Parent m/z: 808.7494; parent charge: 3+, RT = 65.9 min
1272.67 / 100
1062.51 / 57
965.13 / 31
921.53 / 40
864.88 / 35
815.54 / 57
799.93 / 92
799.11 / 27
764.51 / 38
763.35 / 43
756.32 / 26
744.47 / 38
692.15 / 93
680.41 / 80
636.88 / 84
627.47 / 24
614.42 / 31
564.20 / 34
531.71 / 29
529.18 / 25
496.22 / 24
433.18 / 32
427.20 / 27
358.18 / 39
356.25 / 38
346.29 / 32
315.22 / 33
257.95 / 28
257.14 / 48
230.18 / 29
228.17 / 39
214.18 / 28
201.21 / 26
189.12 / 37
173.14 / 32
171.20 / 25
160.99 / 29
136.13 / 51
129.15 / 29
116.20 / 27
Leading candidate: STGSYSLVTQQPLGGK(cam)AQFGGQR
Reliability: 0.70
Next best: other (confidence 0.30)
Peak annotations:
1272.67	y12
636.88	y12++
1062.51	y10
815.54	y15++
136.13	imm Y
763.35	y7
921.53	y17++
189.12	b2
864.88	y16++
564.20	y5
965.13	y18++
531.71	y10++
160.99	a2
171.20	b2-H2O
496.22	b5

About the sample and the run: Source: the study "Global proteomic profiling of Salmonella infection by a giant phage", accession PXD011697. Origin (species): Salmonella phage SPN3US. Conditions of this sample: material: cells; medium: M9CA medium with glucose. Peptides were generated by digestion with trypsin. Spectra from Orbitrap Fusion Lumos. MS2 resolution: low (0.5 m/z tolerance).